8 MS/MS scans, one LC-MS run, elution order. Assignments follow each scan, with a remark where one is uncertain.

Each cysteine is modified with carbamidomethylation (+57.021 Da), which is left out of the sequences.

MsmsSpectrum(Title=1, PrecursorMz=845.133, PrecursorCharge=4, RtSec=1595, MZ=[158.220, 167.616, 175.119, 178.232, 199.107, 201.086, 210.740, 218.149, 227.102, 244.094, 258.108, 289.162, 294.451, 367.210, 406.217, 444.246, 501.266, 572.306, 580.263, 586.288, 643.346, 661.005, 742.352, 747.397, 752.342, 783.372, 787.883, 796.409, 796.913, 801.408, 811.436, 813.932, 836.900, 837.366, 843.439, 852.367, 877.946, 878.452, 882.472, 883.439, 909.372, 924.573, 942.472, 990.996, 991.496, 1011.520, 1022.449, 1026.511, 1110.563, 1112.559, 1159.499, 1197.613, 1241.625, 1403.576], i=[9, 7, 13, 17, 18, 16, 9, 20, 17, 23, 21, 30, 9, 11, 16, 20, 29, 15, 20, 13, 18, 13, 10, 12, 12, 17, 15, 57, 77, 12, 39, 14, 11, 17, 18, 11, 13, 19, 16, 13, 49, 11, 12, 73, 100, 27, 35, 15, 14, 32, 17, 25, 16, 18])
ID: AGEASAES(+79.97)TGAADGAAPEEGEAKKTEAPAAAGPEAK - 0.35; alternatively AGEAS(+79.97)AESTGAADGAAPEEGEAKKTEAPAAAGPEAK - 0.35; alternatively AGEASAEST(+79.97)GAADGAAPEEGEAKKTEAPAAAGPEAK - 0.15
Matched peaks under the best match: 218.149: y2; 244.094: int(ADG); 258.108: b3; 406.217: y9^2+; 444.246: y4; 501.266: y5; 572.306: y6; 643.346: y7; 661.005: y20^3+; 811.436: y9; 877.946: y18^2+; 878.452: y18^2+ isotope; 882.472: y10; 942.472: y19^2+; 990.996: y20^2+; 991.496: y20^2+ isotope; 1011.520: y11; 1026.511: y21^2+; 1112.559: y12

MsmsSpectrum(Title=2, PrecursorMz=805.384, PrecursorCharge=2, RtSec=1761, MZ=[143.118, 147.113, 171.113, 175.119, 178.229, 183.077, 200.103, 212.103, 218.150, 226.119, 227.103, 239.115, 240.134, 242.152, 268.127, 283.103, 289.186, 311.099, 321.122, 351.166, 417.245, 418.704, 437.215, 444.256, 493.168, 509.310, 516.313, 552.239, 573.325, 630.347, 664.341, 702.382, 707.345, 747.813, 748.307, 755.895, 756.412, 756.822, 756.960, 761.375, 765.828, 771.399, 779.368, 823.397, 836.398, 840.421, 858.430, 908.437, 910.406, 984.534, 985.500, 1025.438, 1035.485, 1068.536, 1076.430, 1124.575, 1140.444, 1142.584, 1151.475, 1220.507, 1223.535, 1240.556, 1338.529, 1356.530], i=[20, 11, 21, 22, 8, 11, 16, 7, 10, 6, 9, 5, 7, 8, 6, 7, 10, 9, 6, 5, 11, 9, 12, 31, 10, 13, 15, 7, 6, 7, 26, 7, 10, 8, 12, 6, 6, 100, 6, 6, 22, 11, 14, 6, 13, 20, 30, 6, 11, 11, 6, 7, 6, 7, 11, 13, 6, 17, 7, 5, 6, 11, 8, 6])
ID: AVAQGNLSS(+79.97)ADVQAAK - 0.85; alternatively AVAQGNLS(+79.97)SADVQAAK - 0.15
Modifications: phosphorylation on S9; Formula: C63H109N20O27P; Intensity explained: 26%
Matched peaks under the best match: 143.118: a2; 147.113: y1; 171.113: b2; 218.150: y2; 242.152: b3; 289.186: y3; 417.245: y4; 516.313: y5; 702.382: y7; 771.399: y8-H3PO4; 858.430: y9-H3PO4; 1076.430: b11-H2O; 1142.584: y12-H3PO4; 1223.535: y12-NH3; 1240.556: y12

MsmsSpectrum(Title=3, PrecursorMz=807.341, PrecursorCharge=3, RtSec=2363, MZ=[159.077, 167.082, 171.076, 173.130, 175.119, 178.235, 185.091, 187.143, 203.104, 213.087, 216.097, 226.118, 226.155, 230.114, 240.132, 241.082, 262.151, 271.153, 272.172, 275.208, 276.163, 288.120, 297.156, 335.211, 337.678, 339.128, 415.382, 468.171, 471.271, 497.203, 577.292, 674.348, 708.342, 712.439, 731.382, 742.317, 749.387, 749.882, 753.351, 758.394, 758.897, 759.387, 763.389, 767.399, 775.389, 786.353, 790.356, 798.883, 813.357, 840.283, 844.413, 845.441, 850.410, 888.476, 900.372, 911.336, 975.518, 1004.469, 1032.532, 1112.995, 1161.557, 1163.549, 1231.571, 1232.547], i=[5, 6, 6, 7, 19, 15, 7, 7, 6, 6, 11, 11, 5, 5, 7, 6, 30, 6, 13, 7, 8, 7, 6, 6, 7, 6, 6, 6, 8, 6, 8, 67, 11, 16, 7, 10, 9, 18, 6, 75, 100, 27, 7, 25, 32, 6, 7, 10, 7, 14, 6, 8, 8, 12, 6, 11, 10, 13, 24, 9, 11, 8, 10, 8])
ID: RNS(+79.97)EGSEASCTEGSLTPSLDSR - 0.65; alternatively RNSEGS(+79.97)EASCTEGSLTPSLDSR - 0.35
Matched peaks under the best match: 175.119: y1; 262.151: y2; 271.153: b2; 288.120: int(SEA); 337.678: y6^2+; 577.292: y5; 674.348: y6; 742.317: b7-H3PO4; 775.389: y7; 813.357: b8-H3PO4; 840.283: b7; 888.476: y8; 900.372: b9-H3PO4; 911.336: b8; 975.518: y9; 1032.532: y10; 1161.557: y11

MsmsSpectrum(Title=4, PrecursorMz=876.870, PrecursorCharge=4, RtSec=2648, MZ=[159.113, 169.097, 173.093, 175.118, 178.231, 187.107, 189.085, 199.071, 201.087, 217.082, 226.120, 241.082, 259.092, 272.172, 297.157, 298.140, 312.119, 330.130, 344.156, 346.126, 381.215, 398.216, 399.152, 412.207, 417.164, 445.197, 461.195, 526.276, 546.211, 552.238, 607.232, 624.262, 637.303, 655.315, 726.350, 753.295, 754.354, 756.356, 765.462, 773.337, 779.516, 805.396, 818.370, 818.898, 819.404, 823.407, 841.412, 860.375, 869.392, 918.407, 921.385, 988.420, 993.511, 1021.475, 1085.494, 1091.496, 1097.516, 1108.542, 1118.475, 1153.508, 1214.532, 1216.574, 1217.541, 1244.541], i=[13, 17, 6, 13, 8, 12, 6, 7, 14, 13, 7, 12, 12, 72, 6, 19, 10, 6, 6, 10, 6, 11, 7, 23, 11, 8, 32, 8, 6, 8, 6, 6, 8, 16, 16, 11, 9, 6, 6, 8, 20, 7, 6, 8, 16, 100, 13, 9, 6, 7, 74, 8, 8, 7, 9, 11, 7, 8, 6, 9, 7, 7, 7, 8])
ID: VSEEAESQQWDTSKGDQVS(+79.97)QNGLPAEQGS(+79.97)PR - 0.45; alternatively VSEEAESQQWDTS(+79.97)KGDQVSQNGLPAEQGS(+79.97)PR - 0.25; alternatively VSEEAESQQWDT(+79.97)SKGDQVSQNGLPAEQGS(+79.97)PR - 0.15
Matched peaks under the best match: 159.113: a2; 169.097: b2-H2O; 173.093: int(EA-CO); 175.118: y1; 187.107: b2; 199.071: int(SE-H2O); 201.087: int(EA); 217.082: int(SE); 241.082: int(EE-H2O); 259.092: int(EE); 272.172: y2; 298.140: b3-H2O; 312.119: int(EEA-H2O); 330.130: int(EEA); 344.156: int(SQQ); 346.126: int(SEE); 398.216: y4-H3PO4; 412.207: y8-H3PO4^2+; 417.164: int(SEEA); 445.197: b4; 461.195: y8^2+; 526.276: y5-H3PO4; 607.232: y5-NH3; 624.262: y5; 655.315: y6-H3PO4; 726.350: y7-H3PO4; 753.295: y6; 823.407: y8-H3PO4; 860.375: b8; 921.385: y8; 988.420: b9; 993.511: y10-H3PO4; 1091.496: y10

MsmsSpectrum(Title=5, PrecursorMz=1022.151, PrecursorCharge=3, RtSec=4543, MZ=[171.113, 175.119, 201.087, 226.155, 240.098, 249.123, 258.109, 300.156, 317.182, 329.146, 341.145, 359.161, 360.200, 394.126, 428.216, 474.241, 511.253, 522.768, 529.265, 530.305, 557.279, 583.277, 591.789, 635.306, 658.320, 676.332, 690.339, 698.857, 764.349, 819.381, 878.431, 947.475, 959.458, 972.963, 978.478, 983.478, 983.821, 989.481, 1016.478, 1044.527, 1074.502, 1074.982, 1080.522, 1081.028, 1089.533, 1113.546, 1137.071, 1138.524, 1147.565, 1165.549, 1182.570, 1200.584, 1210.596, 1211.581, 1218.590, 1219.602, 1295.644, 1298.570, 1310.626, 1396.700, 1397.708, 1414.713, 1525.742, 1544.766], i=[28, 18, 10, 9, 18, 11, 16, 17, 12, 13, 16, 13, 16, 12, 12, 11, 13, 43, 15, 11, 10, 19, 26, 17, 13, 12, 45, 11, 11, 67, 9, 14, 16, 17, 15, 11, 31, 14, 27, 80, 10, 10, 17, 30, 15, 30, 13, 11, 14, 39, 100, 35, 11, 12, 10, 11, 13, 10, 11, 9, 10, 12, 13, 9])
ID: VAEQTFIKDDYLETLSS(+79.97)PKECGLGQR - 0.99
Modifications: phosphorylation on S17; Formula: C129H207N34O48PS; Intensity explained: 56%
Matched peaks: 171.113: b2; 175.119: y1; 201.087: int(AE); 226.155: int(PK); 240.098: int(EQ-H2O); 249.123: int(TF); 258.109: int(EQ); 300.156: b3; 329.146: int(AEQ); 360.200: y3; 394.126: int(DDY); 428.216: b4; 474.241: y8^2+; 511.253: b5-H2O; 522.768: y9^2+; 529.265: b5; 530.305: y5; 557.279: y10-H3PO4^2+; 658.320: b6-H2O; 676.332: b6; 690.339: y6; 819.381: y7; 947.475: y8; 1016.478: prec-NH3^3+; 1044.527: y9; 1089.533: y19-H3PO4^2+; 1113.546: y10-H3PO4; 1138.524: y19^2+; 1147.565: b10; 1200.584: y11-H3PO4; 1219.602: y21-H3PO4^2+; 1298.570: y11; 1310.626: b11; 1414.713: y13-H3PO4

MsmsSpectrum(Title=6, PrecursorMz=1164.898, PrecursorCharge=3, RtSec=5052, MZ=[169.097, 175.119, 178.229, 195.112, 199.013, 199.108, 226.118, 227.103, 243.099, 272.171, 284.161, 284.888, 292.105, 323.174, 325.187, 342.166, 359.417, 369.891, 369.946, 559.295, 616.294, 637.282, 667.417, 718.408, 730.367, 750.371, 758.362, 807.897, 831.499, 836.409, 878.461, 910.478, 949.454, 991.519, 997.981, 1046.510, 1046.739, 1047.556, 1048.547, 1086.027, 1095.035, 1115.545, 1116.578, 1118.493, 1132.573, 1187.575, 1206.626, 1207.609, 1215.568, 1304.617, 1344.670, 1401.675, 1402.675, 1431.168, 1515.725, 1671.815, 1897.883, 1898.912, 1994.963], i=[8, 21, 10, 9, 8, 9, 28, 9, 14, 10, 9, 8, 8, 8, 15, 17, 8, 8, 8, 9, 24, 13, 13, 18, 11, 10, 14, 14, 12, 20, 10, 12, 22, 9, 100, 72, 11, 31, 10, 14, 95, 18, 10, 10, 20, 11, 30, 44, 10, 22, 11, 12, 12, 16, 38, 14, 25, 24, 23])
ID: (+42.01)-AEVES(+79.97)PLKLSGAPPPPEGVGGGHCSEISTELIR - 0.98
Modifications: acetylation on the N-terminus and phosphorylation on S5; Formula: C147H239N40O54PS; Intensity explained: 73%
Matched peaks: 169.097: int(AP); 175.119: y1; 195.112: int(PP); 199.108: int(PE-CO); 226.118: int(GAP); 227.103: int(PE); 243.099: b2; 323.174: int(GAPP); 342.166: b3; 637.282: b6-H3PO4; 718.408: y6; 750.371: b7-H3PO4; 758.362: y14^2+; 807.897: y15^2+; 831.499: y7; 836.409: y16^2+; 878.461: b8-H3PO4; 949.454: y18^2+; 997.981: y19^2+; 1046.510: b21^2+; 1047.556: y9; 1086.027: y21-H2O^2+; 1095.035: y21^2+; 1206.626: b12-H3PO4; 1207.609: y10; 1215.568: b11-H2O; 1304.617: b12; 1344.670: y11; 1401.675: b13; 1402.675: b13 isotope; 1515.725: y14; 1671.815: y16; 1897.883: y18; 1994.963: y19

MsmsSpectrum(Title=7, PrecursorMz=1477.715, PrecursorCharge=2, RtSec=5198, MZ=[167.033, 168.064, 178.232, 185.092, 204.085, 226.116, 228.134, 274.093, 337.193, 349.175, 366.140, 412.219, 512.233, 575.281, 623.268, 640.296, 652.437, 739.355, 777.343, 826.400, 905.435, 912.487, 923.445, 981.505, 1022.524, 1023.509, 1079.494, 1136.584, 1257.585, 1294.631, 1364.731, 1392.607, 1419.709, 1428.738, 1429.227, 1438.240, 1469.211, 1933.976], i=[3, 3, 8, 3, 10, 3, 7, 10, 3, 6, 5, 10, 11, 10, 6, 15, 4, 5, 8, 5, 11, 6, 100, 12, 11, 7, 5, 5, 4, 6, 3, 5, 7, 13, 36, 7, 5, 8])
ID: VQVDGSIGRS(+79.97)PTDEIANLVPSVQYSDK - 0.85
Modifications: phosphorylation on S10; Formula: C123H201N34O48P; Intensity explained: 67%
Matched peaks: 185.092: int(PS); 228.134: b2; 349.175: y3; 412.219: int(PSVQ); 512.233: y4; 575.281: int(PSVQY); 623.268: y5-NH3; 640.296: y5; 739.355: y6; 826.400: y7; 905.435: y8-H2O; 912.487: b9; 923.445: y8; 981.505: b10-H3PO4; 1022.524: y9; 1079.494: b10; 1294.631: b13-H3PO4; 1392.607: b13; 1428.738: prec-H3PO4^2+; 1469.211: prec-NH3^2+; 1933.976: b19-H3PO4

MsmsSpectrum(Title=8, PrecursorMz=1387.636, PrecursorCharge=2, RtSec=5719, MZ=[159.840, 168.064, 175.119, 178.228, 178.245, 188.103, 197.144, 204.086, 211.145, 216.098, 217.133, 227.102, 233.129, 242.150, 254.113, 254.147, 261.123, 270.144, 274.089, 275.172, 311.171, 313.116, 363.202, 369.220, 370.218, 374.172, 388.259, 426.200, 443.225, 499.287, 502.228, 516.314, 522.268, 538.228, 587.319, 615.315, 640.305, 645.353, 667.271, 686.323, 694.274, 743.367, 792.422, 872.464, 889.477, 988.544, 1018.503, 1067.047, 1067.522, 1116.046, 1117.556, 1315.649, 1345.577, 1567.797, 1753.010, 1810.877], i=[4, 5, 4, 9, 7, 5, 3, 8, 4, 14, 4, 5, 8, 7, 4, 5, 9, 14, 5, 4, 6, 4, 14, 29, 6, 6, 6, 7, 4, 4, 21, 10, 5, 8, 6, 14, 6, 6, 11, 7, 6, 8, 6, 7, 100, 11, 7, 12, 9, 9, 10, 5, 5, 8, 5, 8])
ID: NTLNPYYNESFS(+79.97)FEVPFEQIQK - 0.60; alternatively NTLNPYYNES(+79.97)FSFEVPFEQIQK - 0.25
Matched peaks under the best match: 188.103: a2; 216.098: b2; 233.129: int(PY-CO); 242.150: int(QI); 261.123: int(PY); 275.172: y2; 311.171: b3-H2O; 374.172: int(PFE); 388.259: y3; 426.200: b4-NH3; 443.225: b4; 499.287: y4-NH3; 502.228: int(PFEQ); 516.314: y4; 522.268: b5-H2O; 538.228: int(NPYY); 615.315: int(PFEQI); 645.353: y5; 667.271: int(PYYNE); 743.367: int(PFEQIQ); 792.422: y6; 889.477: y7; 988.544: y8; 1810.877: y15-H3PO4

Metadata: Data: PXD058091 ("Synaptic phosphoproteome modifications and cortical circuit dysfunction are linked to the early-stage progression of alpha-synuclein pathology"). The sample comes from Mus musculus. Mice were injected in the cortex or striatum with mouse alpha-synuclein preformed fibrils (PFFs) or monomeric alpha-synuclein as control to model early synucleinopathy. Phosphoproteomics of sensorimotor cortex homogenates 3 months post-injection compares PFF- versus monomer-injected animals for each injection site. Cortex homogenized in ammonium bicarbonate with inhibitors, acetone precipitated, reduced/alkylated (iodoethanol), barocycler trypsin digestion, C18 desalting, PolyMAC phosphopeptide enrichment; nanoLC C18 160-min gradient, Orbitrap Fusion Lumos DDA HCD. The sample: strain: C57; material: sensorimotor cortex homogenate; treatment: alpha-synuclein preformed fibrils; time: 3 months post-injection; extract: phosphopeptide enrichment (PolyMAC). Digest: trypsin. MS/MS on Orbitrap Fusion Lumos, fragmentation by HCD.